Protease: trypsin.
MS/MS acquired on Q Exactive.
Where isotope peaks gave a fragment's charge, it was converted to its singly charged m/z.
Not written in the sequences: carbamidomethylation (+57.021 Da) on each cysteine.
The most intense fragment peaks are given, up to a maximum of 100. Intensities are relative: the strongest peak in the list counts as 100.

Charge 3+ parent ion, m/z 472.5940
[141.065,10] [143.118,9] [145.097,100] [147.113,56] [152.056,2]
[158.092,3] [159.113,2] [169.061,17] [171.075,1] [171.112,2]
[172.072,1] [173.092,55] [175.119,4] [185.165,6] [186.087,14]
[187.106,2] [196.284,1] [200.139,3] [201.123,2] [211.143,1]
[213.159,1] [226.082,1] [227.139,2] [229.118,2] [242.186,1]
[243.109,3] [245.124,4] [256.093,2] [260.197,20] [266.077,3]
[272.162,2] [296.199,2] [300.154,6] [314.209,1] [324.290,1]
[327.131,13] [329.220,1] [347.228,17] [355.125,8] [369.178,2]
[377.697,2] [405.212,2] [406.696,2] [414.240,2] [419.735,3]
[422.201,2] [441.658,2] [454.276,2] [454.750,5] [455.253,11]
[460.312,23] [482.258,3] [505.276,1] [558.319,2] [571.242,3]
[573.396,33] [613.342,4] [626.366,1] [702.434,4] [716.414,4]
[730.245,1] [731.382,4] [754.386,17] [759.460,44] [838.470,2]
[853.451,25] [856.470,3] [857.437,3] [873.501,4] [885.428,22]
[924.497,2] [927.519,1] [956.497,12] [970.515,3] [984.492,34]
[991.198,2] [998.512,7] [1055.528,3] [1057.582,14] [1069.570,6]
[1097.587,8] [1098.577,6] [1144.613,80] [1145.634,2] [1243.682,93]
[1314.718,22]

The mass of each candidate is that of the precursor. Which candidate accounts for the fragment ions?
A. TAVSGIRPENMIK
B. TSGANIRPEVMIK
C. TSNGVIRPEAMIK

The answer is TAVSGIRPENMIK, option A. Matched b and y ion counts: 9 for A, 4 for B and 3 for C.

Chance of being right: 99%
Peak annotations: [(143.118, "AV-28 internal"), (145.097, "a2"), (147.113, "y1"), (159.113, "VS-28 internal"), (171.112, "AV internal"), (173.092, "b2"), (187.106, "VS internal"), (242.186, "y2-18"), (260.197, "y2"), (272.162, "b3"), (505.276, "y4"), (613.342, "y11-18(2+)"), (1057.582, "y9"), (1144.613, "y10"), (1243.682, "y11"), (1314.718, "y12")]